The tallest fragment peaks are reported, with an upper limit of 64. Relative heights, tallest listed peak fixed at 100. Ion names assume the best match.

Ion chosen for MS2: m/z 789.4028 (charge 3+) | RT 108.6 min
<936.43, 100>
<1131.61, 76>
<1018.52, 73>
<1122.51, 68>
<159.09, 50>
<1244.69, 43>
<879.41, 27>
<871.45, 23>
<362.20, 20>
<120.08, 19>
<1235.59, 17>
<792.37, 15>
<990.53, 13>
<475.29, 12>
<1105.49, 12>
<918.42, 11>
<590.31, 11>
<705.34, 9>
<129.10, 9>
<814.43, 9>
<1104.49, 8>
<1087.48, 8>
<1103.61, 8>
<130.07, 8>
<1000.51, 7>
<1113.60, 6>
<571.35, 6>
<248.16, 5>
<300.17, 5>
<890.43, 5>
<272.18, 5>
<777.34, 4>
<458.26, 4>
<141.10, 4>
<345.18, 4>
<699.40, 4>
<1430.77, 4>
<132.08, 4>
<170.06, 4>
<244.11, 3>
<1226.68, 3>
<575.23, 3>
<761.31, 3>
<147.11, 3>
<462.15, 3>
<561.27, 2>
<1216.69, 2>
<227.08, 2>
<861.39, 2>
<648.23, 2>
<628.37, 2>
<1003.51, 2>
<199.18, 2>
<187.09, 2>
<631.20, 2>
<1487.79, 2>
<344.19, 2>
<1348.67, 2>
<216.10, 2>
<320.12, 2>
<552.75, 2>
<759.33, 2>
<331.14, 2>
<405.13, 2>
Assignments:
147.11	y1
248.16	y2
362.20	y3
475.29	y4
590.31	y5
705.34	y6
792.37	y7
879.41	y8
936.43	y9
1122.51	y10
1235.59	y11
1348.67	y12
458.26	b4
571.35	b5
628.37	b6
699.40	b7
814.43	b8
871.45	b9
1018.52	b10
1131.61	b11
1244.69	b12
1430.77	b13
1487.79	b14
129.10	y1-H2O
344.19	y3-H2O
345.18	y3-NH3
861.39	y8-H2O
918.42	y9-H2O
1104.49	y10-H2O
1105.49	y10-NH3
552.75	y10-H2O++
1000.51	b10-H2O
1113.60	b11-H2O
1226.68	b12-H2O
990.53	a10
1103.61	a11
1216.69	a12
216.10	internal-NT
244.11	internal-WG
272.18	internal-IW-CO
300.17	internal-IW
320.12	internal-DGF
331.14	internal-WGS
405.13	internal-SSDD
120.08	immonium F
159.09	immonium W
Sequence: KITDLGADGFIIWGSSDDINTK (prob. 0.99)
Monoisotopic mass: 2365.1802 Da
Precursor error: +2.7 ppm
Observed mass: 2365.187 Da
Order not fixed by the main ion series: K1-D4

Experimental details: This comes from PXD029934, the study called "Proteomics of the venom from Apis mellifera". The sample is from Apis mellifera. Enzyme used for proteolysis: trypsin. Which instrument? Q Exactive HF-X.